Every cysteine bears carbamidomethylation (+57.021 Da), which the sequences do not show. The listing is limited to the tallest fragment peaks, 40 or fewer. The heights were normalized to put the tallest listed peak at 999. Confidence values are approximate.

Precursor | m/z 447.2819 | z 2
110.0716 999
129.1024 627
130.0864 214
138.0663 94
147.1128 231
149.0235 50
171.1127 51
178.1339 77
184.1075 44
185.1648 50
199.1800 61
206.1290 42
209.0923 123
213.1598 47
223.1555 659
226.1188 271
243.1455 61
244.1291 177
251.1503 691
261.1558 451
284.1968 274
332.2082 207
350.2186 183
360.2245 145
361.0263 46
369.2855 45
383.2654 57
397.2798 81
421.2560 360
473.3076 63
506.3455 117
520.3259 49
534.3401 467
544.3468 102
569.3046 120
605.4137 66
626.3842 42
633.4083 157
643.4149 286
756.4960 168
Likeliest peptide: HLVALVNK [0.99]
Mods: none | Calculated mass: 892.5494 Da | Intensity explained: 87% | Neutral mass: 892.549 Da | Residues the ladder does not order: none
Peak labels: 110.07 immonium H; 129.10 y1-18; 130.09 y1-17; 147.11 y1; 171.11 int(VA); 185.16 int(LV-28); 213.16 int(LV); 223.16 a2; 243.15 y2-18; 244.13 y2-17; 251.15 b2; 261.16 y2; 284.20 int(LVA); 332.21 b3-18; 350.22 b3; 360.22 y3; 383.27 int(VALV); 397.28 int(LVAL); 421.26 b4; 473.31 y4; 506.35 a5; 534.34 b5; 544.35 y5; 605.41 a6; 626.38 y6-17; 633.41 b6; 643.41 y6; 756.50 y7

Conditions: Peptides were produced with trypsin as the protease. Mass spectrometer Q Exactive, fragmentation HCD.